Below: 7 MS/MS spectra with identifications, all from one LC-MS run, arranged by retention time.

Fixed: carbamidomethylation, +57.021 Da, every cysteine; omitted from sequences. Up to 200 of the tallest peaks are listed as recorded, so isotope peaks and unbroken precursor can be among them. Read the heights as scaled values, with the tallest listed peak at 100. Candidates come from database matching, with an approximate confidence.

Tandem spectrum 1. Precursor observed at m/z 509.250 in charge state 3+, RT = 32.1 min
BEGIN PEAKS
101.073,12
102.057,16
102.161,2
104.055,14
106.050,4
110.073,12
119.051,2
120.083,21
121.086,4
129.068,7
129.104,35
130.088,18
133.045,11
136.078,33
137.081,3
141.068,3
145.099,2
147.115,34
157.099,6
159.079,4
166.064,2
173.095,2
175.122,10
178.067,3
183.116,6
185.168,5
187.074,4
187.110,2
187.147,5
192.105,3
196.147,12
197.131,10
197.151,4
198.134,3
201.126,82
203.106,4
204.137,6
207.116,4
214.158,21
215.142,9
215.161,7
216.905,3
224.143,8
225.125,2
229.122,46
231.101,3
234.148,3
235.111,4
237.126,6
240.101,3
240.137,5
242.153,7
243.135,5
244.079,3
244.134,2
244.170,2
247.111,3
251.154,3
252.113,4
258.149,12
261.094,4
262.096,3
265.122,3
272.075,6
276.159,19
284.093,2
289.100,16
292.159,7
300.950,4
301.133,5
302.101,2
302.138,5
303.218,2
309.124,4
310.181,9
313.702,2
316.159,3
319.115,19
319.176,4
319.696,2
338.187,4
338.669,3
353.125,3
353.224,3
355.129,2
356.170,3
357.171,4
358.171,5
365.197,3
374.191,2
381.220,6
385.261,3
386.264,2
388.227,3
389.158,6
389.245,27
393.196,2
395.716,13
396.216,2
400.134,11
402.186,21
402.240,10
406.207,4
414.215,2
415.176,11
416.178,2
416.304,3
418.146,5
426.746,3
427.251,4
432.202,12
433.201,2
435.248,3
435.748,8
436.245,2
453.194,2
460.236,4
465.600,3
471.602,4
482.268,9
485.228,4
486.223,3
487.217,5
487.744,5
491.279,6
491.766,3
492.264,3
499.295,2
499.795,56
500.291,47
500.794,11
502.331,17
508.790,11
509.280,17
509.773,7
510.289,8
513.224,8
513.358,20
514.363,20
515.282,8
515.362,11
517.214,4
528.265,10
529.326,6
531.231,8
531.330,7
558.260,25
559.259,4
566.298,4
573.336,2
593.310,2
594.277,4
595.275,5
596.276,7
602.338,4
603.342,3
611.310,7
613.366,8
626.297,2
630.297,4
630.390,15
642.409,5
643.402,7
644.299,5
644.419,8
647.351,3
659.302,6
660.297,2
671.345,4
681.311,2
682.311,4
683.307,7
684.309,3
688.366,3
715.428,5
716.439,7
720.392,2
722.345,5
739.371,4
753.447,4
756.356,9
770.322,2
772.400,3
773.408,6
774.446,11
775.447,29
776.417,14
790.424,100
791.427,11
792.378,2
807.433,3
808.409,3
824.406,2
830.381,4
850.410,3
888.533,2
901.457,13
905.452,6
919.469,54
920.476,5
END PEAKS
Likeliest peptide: YNHLMQQETAYK
Posterior probability: 90%
Mods: none
Formula: C67H100N18O21S
Monoisotopic mass: 1524.7031 Da
Labelled peaks:
Q immonium	101.073
E immonium	102.057
M immonium	104.055
H immonium	110.073
y(1)-H2O	129.104
y(1)-NH3	130.088
Y immonium	136.078
Y immonium 13C	137.081
y(1)	147.115
b(2)-NH3	261.094
y(2)	310.181
y(3)	381.220
b(3)	415.176
b(3) 13C	416.178
y(4)	482.268
b(4)	528.265
y(5)	611.310
b(5)	659.302
b(11)-H2O++	681.311
y(6)-NH3	722.345
y(6)	739.371
y(7)-NH3	850.410

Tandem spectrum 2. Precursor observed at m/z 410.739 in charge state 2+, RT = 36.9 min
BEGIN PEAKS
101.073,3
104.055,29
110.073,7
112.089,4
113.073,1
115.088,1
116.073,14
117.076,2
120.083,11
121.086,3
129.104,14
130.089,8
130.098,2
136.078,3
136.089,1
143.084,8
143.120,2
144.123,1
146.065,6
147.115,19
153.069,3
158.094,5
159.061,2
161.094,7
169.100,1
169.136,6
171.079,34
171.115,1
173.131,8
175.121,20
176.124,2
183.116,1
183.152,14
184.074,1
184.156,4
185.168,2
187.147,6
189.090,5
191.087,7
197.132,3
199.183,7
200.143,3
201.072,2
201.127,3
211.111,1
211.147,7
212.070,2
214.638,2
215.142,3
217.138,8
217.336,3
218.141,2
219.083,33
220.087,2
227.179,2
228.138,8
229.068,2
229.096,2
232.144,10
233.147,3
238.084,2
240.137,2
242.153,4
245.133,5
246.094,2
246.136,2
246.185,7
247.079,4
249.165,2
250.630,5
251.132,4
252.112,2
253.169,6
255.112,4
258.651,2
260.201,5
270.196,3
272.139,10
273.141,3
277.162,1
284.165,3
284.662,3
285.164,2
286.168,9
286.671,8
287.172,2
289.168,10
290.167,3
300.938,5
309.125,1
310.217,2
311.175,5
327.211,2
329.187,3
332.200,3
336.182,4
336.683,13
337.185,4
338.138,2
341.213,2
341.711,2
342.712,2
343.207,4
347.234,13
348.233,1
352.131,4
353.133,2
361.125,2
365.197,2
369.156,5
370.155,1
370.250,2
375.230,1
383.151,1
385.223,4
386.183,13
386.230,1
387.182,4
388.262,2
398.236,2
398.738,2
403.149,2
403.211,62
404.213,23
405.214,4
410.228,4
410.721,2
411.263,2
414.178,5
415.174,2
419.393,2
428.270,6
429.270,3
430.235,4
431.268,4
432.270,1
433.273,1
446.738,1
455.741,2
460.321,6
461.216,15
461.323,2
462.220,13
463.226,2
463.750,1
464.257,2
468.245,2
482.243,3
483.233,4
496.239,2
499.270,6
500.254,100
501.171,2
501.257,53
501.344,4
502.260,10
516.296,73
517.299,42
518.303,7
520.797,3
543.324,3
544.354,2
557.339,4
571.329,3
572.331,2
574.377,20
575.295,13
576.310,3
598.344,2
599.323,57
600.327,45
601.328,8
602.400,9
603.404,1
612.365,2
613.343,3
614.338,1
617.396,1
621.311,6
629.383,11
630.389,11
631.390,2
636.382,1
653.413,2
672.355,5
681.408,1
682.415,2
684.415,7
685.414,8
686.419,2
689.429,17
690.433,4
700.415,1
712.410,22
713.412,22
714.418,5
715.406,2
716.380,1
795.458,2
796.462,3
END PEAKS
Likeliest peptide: MSTLQIK
Posterior probability: 90%
Mods: none
Formula: C35H65N9O11S
Monoisotopic mass: 819.4524 Da
Labelled peaks:
Q immonium	101.073
M immonium	104.055
y(1)-H2O	129.104
y(1)-NH3	130.089
y(1)	147.115
a(2)	191.087
b(2)-H2O	201.072
b(2)	219.083
b(2) 13C	220.087
y(2)	260.201
y(3)-H2O	370.250
y(3)	388.262
y(4)	501.344
y(5)	602.400
y(5) 13C	603.404
y(6)	689.429
y(6) 13C	690.433
Another precursor seems to contribute: STLMNHIVGQK/3 at m/z 409.90, with b(2) 189.090, y(3) 332.200, y(4) 431.268, y(5) 544.354, y(7) 795.458

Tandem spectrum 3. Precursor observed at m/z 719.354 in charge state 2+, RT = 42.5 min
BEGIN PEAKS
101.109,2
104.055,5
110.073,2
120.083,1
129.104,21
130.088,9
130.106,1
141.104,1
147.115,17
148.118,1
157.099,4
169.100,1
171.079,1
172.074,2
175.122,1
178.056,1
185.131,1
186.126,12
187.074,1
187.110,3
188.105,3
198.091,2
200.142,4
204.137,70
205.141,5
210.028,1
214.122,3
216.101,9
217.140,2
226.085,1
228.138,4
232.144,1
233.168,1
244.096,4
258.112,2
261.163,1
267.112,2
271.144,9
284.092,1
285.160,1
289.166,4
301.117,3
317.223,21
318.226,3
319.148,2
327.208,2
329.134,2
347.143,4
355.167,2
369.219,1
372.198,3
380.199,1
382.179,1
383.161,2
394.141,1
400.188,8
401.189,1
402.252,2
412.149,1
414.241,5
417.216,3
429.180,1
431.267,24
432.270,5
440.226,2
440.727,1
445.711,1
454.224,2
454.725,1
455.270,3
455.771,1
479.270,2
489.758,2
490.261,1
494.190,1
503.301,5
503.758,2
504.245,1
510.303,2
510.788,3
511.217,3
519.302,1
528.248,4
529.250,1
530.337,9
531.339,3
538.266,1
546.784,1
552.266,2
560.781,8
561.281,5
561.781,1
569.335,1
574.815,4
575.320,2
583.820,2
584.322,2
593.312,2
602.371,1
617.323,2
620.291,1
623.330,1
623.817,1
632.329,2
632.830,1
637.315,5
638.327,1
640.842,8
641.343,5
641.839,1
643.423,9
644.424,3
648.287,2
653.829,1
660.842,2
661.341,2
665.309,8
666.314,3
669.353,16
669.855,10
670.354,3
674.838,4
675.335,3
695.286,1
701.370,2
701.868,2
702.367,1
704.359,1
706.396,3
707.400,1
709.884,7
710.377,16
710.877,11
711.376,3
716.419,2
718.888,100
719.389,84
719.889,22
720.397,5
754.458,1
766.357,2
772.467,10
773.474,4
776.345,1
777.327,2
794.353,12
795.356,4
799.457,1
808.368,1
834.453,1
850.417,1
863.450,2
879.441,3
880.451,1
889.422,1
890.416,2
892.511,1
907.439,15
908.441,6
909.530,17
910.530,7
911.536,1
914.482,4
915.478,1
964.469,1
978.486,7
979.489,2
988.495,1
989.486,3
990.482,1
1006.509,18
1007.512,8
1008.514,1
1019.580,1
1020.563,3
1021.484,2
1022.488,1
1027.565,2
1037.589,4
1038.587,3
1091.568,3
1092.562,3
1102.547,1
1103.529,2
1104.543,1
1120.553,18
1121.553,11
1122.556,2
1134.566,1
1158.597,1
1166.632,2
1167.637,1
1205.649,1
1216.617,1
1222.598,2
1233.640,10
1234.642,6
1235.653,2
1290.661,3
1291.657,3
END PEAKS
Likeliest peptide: NTMIDM(ox)NVTLGGR
Posterior probability: 90%
Mods: oxidation on M6
Formula: C57H100N18O21S2
Monoisotopic mass: 1436.6752 Da
Labelled peaks:
M immonium	104.055
y(1)	175.122
a(2)	188.105
b(2)-H2O	198.091
b(2)	216.101
y(2)	232.144
y(3)	289.166
a(3)	319.148
b(3)-H2O	329.134
b(3)	347.143
y(4)	402.252
y(5)	503.301
y(6)	602.371
y(7)	716.419
y(8)-CH4SO	799.457
y(8)	863.450
y(9)-CH4SO	914.482
y(9)-CH4SO 13C	915.478
y(9)	978.486
y(9) 13C	979.489
y(10)-CH4SO	1027.565
y(10)	1091.568
y(11)	1222.598

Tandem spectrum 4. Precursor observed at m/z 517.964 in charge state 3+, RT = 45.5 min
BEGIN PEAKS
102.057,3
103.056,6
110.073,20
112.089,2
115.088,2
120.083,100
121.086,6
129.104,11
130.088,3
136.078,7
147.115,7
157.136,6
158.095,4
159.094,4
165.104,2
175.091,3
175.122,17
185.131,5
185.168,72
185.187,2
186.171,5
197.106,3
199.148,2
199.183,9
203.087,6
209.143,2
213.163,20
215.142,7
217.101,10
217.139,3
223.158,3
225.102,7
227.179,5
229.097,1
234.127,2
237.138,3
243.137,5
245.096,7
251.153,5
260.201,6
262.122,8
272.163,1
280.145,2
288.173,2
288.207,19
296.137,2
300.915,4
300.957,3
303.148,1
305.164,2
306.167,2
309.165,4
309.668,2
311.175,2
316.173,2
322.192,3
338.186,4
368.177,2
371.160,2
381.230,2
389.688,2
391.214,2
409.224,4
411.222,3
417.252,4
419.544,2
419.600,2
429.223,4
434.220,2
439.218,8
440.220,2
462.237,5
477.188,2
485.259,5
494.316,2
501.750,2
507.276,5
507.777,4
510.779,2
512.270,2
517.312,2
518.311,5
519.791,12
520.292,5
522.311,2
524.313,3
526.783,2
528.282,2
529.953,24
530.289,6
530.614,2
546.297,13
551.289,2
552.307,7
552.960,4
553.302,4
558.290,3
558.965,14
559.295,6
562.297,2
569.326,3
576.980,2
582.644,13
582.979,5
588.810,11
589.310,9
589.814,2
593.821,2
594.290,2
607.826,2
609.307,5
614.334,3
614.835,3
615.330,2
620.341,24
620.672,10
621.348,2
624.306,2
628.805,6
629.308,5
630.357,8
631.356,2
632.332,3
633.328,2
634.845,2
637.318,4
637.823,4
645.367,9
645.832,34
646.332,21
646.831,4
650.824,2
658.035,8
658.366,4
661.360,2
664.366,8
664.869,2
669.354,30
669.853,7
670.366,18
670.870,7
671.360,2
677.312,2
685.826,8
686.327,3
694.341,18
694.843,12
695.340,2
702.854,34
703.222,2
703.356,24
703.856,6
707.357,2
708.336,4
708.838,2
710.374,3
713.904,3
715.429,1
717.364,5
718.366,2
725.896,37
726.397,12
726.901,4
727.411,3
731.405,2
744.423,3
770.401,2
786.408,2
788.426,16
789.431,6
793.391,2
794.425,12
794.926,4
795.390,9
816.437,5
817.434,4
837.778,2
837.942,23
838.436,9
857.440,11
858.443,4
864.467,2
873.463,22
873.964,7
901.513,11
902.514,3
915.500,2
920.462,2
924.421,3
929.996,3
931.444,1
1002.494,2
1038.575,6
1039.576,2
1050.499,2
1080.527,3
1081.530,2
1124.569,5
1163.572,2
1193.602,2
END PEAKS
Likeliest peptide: VIAMVHLGTPSGEIK
Posterior probability: 99%
Mods: none
Formula: C69H118N18O20S
Monoisotopic mass: 1550.8490 Da
Labelled peaks:
E immonium	102.057
H immonium	110.073
y(1)-H2O	129.104
y(1)-NH3	130.088
y(1)	147.115
a(2)	185.168
a(2) 13C	186.171
b(2)	213.163
y(2)	260.201
int(LGT)	272.163
int(IAM)	316.173
int(PSGE)	371.160
int(HLGT)	409.224
int(AMVH)	439.218
int(AMVH) 13C	440.220
y(10)++	519.791
y(10)++ 13C	520.292
y(11)++	569.326
y(6)	630.357
y(6) 13C	631.356
y(12)++	634.845
y(13)-H2O++	661.360
y(13)++	670.366
y(13)++ 13C	670.870
y(7)	731.405
y(8)	788.426
y(8) 13C	789.431
y(9)	901.513
y(9) 13C	902.514
y(10)	1038.575
y(10) 13C	1039.576

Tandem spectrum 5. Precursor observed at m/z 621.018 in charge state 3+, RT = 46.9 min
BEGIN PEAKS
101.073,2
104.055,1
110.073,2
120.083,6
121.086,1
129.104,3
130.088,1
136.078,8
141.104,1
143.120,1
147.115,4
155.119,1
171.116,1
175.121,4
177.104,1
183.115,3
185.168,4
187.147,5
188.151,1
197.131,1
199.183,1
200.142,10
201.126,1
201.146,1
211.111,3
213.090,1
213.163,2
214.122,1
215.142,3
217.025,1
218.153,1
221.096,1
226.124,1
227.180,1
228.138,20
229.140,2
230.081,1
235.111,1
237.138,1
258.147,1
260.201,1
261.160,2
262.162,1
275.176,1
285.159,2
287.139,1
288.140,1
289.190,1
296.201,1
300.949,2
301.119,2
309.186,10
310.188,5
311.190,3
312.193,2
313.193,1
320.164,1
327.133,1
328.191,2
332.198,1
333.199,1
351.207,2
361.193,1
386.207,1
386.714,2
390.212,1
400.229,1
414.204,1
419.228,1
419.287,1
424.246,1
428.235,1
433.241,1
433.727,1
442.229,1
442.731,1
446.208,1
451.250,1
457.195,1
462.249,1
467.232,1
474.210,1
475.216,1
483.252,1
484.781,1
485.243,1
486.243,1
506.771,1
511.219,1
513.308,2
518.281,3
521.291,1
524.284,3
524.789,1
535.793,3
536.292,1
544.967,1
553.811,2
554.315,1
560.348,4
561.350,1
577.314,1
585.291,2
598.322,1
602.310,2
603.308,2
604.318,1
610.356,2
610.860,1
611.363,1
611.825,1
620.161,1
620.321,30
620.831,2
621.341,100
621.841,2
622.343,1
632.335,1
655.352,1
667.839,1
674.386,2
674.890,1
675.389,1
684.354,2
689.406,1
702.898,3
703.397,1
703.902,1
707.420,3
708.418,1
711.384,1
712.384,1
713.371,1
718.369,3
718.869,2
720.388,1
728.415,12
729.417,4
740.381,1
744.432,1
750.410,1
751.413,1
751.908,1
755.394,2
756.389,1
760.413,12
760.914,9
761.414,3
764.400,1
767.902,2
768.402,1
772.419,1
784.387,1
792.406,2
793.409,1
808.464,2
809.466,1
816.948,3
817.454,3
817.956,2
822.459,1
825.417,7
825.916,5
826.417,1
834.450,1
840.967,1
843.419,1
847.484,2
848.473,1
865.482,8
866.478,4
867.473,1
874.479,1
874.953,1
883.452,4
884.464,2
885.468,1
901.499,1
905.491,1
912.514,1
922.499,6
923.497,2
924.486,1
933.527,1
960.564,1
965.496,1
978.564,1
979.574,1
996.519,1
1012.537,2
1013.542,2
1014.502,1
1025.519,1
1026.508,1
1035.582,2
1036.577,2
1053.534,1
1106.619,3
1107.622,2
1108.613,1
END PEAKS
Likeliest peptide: YGVQHVAQIGTFGTLAAK
Posterior probability: 90%
Mods: none
Formula: C85H133N23O24
Monoisotopic mass: 1859.9894 Da
Labelled peaks:
Q immonium	101.073
H immonium	110.073
F immonium	120.083
F immonium 13C	121.086
y(1)-H2O	129.104
y(1)-NH3	130.088
Y immonium	136.078
y(1)	147.115
y(2)-H2O	200.142
y(2)-NH3	201.126
y(2)-H2O 13C	201.146
y(2)	218.153
b(2)	221.096
y(3)	289.190
int(AQI)	313.193
b(3)	320.164
y(9)-H2O++	424.246
y(9)++	433.241
b(8)++	442.229
b(8)++ 13C	442.731
b(10)-H2O++	518.281
y(11)++	553.811
y(11)++ 13C	554.315
y(6)	560.348
y(6) 13C	561.350
b(5)	585.291
b(6)	684.354
y(7)-H2O	689.406
y(7)	707.420
y(7) 13C	708.418
b(7)	755.394
y(8)	808.464
y(8) 13C	809.466
y(17)-NH3++	840.967
y(9)-H2O	847.484
y(9)-NH3	848.473
y(9)	865.482
y(9) 13C	866.478
b(8)	883.452
b(8) 13C	884.464
b(8) 13C2	885.468
y(10)-H2O	960.564
y(10)	978.564
y(10) 13C	979.574
b(9)	996.519
y(11)	1106.619
y(11) 13C	1107.622
Another precursor seems to contribute: NIGIMAHIDAGK/2 at m/z 620.34, with b(2) 228.138, y(3) 275.176, b(3) 285.159, y(7) 711.384, b(9) 965.496, y(10) 1012.537

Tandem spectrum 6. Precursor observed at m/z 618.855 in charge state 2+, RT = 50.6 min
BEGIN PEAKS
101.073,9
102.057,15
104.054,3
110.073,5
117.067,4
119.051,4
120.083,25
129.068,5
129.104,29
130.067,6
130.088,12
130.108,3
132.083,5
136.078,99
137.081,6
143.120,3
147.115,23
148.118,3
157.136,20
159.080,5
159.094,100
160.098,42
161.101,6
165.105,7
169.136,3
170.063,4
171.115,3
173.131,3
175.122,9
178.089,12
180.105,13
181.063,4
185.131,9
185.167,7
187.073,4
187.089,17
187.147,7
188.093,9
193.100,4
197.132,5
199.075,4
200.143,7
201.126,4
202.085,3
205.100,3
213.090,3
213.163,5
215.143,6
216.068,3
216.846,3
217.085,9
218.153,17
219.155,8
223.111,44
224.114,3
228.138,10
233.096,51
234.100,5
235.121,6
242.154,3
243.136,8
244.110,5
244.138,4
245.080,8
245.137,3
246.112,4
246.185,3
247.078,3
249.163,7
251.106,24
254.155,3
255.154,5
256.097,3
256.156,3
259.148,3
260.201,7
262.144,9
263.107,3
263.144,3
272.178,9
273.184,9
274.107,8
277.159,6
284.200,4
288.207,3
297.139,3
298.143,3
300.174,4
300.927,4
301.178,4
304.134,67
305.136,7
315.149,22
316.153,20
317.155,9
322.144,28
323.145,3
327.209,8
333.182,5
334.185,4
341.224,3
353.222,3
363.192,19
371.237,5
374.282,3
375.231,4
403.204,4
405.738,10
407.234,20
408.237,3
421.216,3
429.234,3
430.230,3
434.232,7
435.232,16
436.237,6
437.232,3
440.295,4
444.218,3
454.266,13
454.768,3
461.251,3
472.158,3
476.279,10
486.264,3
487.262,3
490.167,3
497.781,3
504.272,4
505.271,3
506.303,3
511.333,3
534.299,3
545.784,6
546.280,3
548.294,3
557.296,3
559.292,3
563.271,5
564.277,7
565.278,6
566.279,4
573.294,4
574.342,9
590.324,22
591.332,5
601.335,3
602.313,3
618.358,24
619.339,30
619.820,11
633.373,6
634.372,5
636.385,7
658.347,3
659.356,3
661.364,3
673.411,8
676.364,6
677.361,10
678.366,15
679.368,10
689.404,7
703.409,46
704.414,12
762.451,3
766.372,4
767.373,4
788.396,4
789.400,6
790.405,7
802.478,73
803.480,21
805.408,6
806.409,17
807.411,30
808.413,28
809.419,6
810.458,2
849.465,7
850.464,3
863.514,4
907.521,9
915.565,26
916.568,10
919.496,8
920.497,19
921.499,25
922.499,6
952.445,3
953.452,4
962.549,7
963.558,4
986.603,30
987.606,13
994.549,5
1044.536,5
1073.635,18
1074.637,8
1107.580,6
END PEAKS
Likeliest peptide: YSAIVLNITDK
Posterior probability: 99%
Mods: none
Formula: C56H93N13O18
Monoisotopic mass: 1235.6762 Da
Labelled peaks:
y(1)-H2O	129.104
y(1)-NH3	130.088
y(1)-H2O 13C	130.108
Y immonium	136.078
Y immonium 13C	137.081
y(1)	147.115
y(1) 13C	148.118
int(AI-CO)	157.136
int(SA)	159.080
int(AI)	185.131
int(IV-CO)	185.167
int(IT-CO)	187.147
int(IT-H2O)	197.132
int(TD-H2O)	199.075
int(LN-CO)	200.143
int(IV)	213.163
int(IT)	215.143
int(TD)	217.085
a(2)	223.111
a(2) 13C	224.114
int(LN)	228.138
b(2)-H2O	233.096
b(2)-H2O 13C	234.100
b(2)	251.106
y(2)	262.144
y(2) 13C	263.144
int(AIV)	284.200
b(3)-H2O	304.134
b(3)-H2O 13C	305.136
b(3)	322.144
b(3) 13C	323.145
int(VLN)	327.209
int(LNI)	341.224
y(3)	363.192
int(SAIV)	371.237
a(4)	407.234
a(4) 13C	408.237
b(4)	435.232
b(4) 13C	436.237
int(IVLN)	440.295
int(NITD)	444.218
y(4)	476.279
a(5)	506.303
b(5)	534.299
y(5)-NH3	573.294
y(5)	590.324
y(5) 13C	591.332
y(6)	703.409
y(6) 13C	704.414
y(7)	802.478
y(7) 13C	803.480
y(8)	915.565
y(8) 13C	916.568
y(9)	986.603
y(9) 13C	987.606
y(10)	1073.635
y(10) 13C	1074.637

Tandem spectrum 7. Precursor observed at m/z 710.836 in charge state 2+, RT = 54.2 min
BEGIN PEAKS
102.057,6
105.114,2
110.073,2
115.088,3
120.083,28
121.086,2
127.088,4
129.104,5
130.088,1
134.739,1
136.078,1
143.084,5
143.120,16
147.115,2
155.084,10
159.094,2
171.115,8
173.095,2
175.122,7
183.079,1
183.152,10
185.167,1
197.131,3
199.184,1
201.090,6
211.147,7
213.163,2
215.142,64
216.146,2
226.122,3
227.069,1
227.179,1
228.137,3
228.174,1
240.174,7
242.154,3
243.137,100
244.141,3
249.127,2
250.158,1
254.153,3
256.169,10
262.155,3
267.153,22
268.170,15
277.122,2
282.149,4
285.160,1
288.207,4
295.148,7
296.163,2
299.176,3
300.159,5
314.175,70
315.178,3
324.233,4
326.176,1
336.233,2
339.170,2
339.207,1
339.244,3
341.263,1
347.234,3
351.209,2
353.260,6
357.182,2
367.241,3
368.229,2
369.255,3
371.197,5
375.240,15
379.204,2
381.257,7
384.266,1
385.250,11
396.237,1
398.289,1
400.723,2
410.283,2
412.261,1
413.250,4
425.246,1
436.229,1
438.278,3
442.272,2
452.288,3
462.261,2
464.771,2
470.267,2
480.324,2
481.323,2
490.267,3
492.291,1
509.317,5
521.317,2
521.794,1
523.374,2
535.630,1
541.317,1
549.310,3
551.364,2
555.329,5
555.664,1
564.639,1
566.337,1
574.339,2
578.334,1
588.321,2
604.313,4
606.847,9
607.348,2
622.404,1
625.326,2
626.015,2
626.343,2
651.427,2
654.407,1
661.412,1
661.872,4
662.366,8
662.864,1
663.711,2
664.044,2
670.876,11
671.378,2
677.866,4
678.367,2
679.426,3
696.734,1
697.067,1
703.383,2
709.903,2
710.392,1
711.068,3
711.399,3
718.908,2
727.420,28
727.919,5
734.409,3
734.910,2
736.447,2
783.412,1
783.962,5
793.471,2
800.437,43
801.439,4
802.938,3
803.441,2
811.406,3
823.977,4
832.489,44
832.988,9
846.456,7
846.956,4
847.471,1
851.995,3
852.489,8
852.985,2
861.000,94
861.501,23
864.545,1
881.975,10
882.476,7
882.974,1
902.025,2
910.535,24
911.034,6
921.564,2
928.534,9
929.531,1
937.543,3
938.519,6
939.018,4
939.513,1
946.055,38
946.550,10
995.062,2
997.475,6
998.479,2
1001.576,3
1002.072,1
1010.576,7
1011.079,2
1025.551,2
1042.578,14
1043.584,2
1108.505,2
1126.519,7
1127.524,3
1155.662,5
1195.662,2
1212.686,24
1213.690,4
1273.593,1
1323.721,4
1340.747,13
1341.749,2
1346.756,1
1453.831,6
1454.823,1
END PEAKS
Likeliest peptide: FFEGEWYDSIK
Posterior probability: 90%
Mods: none
Formula: C69H89N13O20
Monoisotopic mass: 1419.6347 Da
Labelled peaks:
E immonium	102.057
F immonium	120.083
F immonium 13C	121.086
y(1)-H2O	129.104
y(1)-NH3	130.088
Y immonium	136.078
y(1)	147.115
W immonium	159.094
a(2)	267.153
b(2)	295.148
y(3)	347.234
y(4)	462.261
y(5)	625.326
y(6)	811.406
y(8)	997.475
y(8) 13C	998.479
y(9)-H2O	1108.505
y(9)	1126.519
y(9) 13C	1127.524
y(10)	1273.593
Another precursor seems to contribute: LEAVGPILQGLNKPVNDLSR/3 at m/z 711.75, with y(1) 175.122, b(2) 243.137, y(2) 262.155, b(3) 314.175, y(3) 375.240, b(5) 470.267, y(4) 490.267, y(5) 604.313, y(6) 703.383, y(7) 800.437, y(8) 928.534, y(9) 1042.578, y(10) 1155.662, y(11) 1212.686, y(12) 1340.747, y(13) 1453.831

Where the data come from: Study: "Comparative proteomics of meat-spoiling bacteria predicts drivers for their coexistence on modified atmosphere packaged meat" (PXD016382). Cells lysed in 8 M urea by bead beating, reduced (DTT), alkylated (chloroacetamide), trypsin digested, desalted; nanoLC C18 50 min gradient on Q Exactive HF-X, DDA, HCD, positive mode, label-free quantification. Sample conditions: material: bacterial cells; medium: meat simulation medium; time: exponential growth phase. Protein digestion was performed with trypsin. Fragment spectra were generated by HCD and measured on Q Exactive HF-X.